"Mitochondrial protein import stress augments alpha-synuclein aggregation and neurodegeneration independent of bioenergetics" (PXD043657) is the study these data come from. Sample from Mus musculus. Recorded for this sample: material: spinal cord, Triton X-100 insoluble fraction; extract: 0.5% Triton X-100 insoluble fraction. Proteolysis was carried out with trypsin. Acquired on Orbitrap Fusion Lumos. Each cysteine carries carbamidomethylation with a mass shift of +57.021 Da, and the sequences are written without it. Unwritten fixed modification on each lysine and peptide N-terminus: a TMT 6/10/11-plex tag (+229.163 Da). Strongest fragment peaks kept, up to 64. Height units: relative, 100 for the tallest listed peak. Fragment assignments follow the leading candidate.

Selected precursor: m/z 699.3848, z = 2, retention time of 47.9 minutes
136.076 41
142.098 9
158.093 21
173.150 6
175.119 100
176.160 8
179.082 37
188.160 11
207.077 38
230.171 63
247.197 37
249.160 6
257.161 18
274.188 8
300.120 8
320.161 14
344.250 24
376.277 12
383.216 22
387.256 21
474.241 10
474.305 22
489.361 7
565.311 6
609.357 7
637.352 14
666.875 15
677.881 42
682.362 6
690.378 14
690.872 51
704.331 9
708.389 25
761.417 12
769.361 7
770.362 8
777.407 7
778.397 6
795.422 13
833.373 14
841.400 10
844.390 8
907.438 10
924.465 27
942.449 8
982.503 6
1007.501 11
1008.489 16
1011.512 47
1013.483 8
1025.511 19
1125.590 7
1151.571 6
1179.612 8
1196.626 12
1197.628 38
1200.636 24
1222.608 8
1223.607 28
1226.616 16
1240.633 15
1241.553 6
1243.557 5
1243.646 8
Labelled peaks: y1 175.119; y2 274.188; y4 474.305; y6 690.378; y7 761.417; y9 1011.512; b1 387.256; b3 637.352; b4 708.389; b5 795.422; b6 924.465; b7 1025.511; y1-NH3 158.093; y2-NH3 257.161; b5-H2O 777.407; b5-NH3 778.397; b6-NH3 907.438; b7-H2O 1007.501; b7-NH3 1008.489; a3 609.357; precursor-NH3^2 690.872; immonium Y 136.076; intact tag 230.171
First choice: R[Deamidated]SYASETVVR (highly likely)
Modified residues: citrullination on R1; Monoisotopic mass: 1396.7513 Da; Intensity explained: 50%; Cleavages seen: 8 of 9; From protein: Glial fibrillary acidic protein (Gfap, P03995); Taxon: Mus musculus; Precursor neutral mass: 1396.755 Da